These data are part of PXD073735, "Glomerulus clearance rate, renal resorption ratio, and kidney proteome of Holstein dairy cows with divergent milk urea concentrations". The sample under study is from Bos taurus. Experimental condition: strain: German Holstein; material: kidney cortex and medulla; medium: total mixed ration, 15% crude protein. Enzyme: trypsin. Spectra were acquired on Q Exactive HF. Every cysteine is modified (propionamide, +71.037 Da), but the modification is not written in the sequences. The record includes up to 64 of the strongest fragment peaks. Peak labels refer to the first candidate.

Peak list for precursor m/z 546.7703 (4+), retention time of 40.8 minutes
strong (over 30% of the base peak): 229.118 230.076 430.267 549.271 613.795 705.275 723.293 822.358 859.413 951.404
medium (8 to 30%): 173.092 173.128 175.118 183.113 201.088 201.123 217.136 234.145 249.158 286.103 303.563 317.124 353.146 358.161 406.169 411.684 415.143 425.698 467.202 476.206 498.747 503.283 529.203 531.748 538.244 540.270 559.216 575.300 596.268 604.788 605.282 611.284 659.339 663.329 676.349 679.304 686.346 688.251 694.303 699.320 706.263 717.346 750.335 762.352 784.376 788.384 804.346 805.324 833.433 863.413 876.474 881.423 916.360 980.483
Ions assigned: 234.145 = y2 +SK; 430.267 = y4 +PV; 659.339 = y6 +ND; 788.384 = y7 +E; 859.413 = y8 +A; 498.747 = b9 2+; 549.271 = b10 2+ +T; 613.795 = b11 2+ +E; 663.329 = b12 2+ +V; 183.113 = b2-NH3; 540.270 = b10-H2O 2+; 604.788 = b11-H2O 2+; 605.282 = b11-NH3 2+
Suggested sequence: KAVSMHEVNTEVAENDPVSK
Probability: 90%
Chemical formula: C91H150N26O34S
Monoisotopic mass: 2183.0528 Da
Share of listed intensity explained: 23%
Bonds covered: 8 of 19
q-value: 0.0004
Source protein: Sodium/calcium exchanger 1 (SLC8A1, P48765)
Species: Bos taurus
Observed mass: 2183.052 Da